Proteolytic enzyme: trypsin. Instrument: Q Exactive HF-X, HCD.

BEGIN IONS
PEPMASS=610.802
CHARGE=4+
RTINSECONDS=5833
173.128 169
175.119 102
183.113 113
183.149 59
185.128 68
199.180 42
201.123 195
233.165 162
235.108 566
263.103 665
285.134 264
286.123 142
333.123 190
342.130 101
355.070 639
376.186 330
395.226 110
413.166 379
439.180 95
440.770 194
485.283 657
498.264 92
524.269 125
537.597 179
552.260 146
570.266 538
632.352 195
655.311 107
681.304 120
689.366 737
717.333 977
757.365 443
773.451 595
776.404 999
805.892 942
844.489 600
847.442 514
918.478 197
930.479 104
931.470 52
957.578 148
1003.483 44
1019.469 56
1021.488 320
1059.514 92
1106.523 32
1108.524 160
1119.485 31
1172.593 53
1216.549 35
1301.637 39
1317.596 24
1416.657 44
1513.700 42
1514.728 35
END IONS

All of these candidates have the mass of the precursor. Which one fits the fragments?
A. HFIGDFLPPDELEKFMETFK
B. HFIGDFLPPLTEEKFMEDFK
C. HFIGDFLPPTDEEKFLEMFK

A, i.e. HFIGDFLPPDELEKFMETFK.

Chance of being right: 99%
Peak annotations:
717.33	b6
805.89	y13 2+
570.27	b5
757.37	y12 2+
376.19	int DFL
285.13	b2
537.60	y13 3+
552.26	b5-H2O
524.27	y4
681.30	int PPDELE
395.23	y3
655.31	y5
930.48	y7
342.13	int PDE
439.18	int PPDE
1059.51	y8
1172.59	y9
1416.66	y11
1513.70	y12
1301.64	y10